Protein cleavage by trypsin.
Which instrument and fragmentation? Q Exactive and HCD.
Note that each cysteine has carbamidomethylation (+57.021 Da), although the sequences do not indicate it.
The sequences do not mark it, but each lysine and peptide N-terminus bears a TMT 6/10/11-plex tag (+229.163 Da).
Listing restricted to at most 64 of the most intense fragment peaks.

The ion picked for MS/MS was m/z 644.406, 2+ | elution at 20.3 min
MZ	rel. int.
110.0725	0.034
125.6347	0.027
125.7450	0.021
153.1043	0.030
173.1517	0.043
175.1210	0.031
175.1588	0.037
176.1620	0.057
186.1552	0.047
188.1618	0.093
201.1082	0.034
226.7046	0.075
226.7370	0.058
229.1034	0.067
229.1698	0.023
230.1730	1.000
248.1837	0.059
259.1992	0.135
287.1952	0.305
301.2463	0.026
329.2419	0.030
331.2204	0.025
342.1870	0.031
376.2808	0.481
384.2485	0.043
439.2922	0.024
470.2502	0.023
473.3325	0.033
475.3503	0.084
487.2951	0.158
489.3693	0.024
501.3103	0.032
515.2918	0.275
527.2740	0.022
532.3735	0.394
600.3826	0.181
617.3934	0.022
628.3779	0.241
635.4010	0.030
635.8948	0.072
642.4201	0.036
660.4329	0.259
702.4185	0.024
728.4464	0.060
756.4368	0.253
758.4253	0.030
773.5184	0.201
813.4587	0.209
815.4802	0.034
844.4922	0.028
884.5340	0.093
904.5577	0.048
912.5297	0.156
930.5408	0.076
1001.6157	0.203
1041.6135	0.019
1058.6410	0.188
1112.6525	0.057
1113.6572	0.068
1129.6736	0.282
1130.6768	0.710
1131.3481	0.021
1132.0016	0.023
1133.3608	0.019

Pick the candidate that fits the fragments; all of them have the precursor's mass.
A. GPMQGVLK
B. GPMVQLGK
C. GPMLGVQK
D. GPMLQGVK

Answer: D
Matched ions (b and y): 10 for A, 9 for B, 11 for C and 15 for D.

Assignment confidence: 99%
Interpreted peaks: 230.1730 [whole tag] | 376.2808 [y1] | 532.3735 [y3] | 287.1952 [b1] | 515.2918 [b3] | 660.4329 [y4] | 756.4368 [b5] | 628.3779 [b4] | 813.4587 [b6] | 1001.6157 [y7] | 773.5184 [y5] | 600.3826 [a4] | 487.2951 [a3] | 912.5297 [b7] | 259.1992 [a1] | 884.5340 [a7] | 475.3503 [y2] | 635.8948 [p-NH3++] | 229.1034 [internal-PM] | 728.4464 [a5] | 904.5577 [y6] | 384.2485 [b2] | 642.4201 [y4-H2O] | 201.1082 [internal-PM-CO] | 501.3103 [y7++] | 342.1870 [internal-PML] | 635.4010 [p-H2O++] | 470.2502 [internal-PMLQ] | 527.2740 [internal-PMLQG]